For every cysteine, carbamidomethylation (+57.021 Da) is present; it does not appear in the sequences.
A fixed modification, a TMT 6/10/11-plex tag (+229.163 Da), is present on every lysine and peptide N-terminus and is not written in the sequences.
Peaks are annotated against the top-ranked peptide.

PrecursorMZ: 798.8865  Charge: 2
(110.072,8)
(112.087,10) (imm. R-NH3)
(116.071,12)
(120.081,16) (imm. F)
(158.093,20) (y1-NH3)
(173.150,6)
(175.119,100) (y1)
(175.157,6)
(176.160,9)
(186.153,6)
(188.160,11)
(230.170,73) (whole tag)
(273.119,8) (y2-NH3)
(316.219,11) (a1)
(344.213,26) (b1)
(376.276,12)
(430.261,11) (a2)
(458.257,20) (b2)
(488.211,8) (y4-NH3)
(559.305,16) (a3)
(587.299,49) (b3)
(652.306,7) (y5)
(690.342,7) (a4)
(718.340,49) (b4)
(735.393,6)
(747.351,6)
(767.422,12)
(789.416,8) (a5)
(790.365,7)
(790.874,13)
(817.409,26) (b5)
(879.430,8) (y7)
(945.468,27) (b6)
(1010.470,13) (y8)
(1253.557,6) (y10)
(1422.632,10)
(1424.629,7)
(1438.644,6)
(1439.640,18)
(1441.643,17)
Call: NNEMVQFNTDR
Chance of being right: 0.99
Molecular formula: C63[13C]4H106N19[15N]O23S | Monoisotopic mass: 1595.7565 Da | Precursor mass error: +1.2 ppm | Intensity explained: 75% | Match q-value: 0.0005 | Protein: Myotilin (Myot, Q9JIF9)

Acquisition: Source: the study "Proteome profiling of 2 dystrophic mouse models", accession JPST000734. The sample analysed here came from Mus musculus. Recorded for this sample: strain: C57BL/6 background; material: tibialis anterior muscle; health: mixed: healthy and Duchenne muscular dystrophy models; time: 16 weeks of age; multiplexed genotypes: wild type, mdx, mdx52 (3 mice each); fraction: IEF fraction 34. The peptides come from proteins digested with trypsin. Data were collected with HCD fragmentation on Q Exactive.